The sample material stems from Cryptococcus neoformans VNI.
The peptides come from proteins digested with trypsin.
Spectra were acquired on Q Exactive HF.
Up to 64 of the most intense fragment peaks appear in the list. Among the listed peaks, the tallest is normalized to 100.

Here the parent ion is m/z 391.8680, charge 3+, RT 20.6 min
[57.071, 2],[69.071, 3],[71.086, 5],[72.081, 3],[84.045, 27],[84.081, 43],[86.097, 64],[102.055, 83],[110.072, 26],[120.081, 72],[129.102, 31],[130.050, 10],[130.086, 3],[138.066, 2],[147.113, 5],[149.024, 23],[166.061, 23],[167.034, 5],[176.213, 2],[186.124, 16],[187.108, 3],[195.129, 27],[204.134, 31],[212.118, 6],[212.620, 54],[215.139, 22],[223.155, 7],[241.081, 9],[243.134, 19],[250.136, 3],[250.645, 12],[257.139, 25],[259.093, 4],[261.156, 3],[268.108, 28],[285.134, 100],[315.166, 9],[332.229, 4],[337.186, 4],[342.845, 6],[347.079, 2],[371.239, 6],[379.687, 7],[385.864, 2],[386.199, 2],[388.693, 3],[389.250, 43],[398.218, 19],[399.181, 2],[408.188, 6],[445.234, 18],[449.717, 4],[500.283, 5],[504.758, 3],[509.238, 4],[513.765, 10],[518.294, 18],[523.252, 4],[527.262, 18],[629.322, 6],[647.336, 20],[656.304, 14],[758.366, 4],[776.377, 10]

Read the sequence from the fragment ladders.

The precursor m/z of 391.8680 at charge 3+ translates to a neutral mass of 1172.582 Da.

y ions read from the C-terminal end; the starting point is water plus a proton (19.018):
y1 147.113: +128.095 = K
y2 204.134: +57.021 = G
y3 332.229: +128.095 = K
y4 389.250: +57.021 = G
y5 518.294: +129.044 = E
y6 647.336: +129.042 = E
y7 776.377: +129.041 = E
From the last y ion up to MH+: 397.21 = a stretch that the mass alone does not identify

b ladder, read from the N-terminal end, beginning with a proton (1.007):
b2 285.134: +284.127 = tentatively F + H, order unknown
b3 398.218: +113.084 = L/I
b4 527.262: +129.044 = E
b5 656.304: +129.042 = E

What the steps support is <284.127>LEEEGKGK; they leave the rest open. L is written for L/I.

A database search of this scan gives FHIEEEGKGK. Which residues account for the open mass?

284.127 Da is FH, whose residues add up to 284.127.
Its calculated mass is 1172.583 Da, and the precursor gives 1172.582.

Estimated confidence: 0.99
Fragment annotation:
84.045  imm(E-H2O)
84.081  imm(K-NH3)
86.097  imm(L/I)
102.055  imm(E)
110.072  imm(H)
120.081  imm(F)
129.102  y1-H2O
130.086  y1-NH3
147.113  y1
186.124  y2-H2O
187.108  y2-NH3
195.129  y4++
204.134  y2
215.139  internal IE-CO
241.081  internal EE-H2O
243.134  internal IE
250.645  y5-H2O++
257.139  a2
259.093  internal EE
285.134  b2
315.166  y6-H2O++
332.229  y3
342.845  y9+++
371.239  y4-H2O
379.687  y7-H2O++
385.864  p-H2O+++
386.199  p-H2O+++ isotope
388.693  y7++
389.250  y4
398.218  b3
445.234  y8++
500.283  y5-H2O
504.758  y9-H2O++
509.238  internal HIEE
513.765  y9++
518.294  y5
527.262  b4
629.322  y6-H2O
647.336  y6
656.304  b5
758.366  y7-H2O
776.377  y7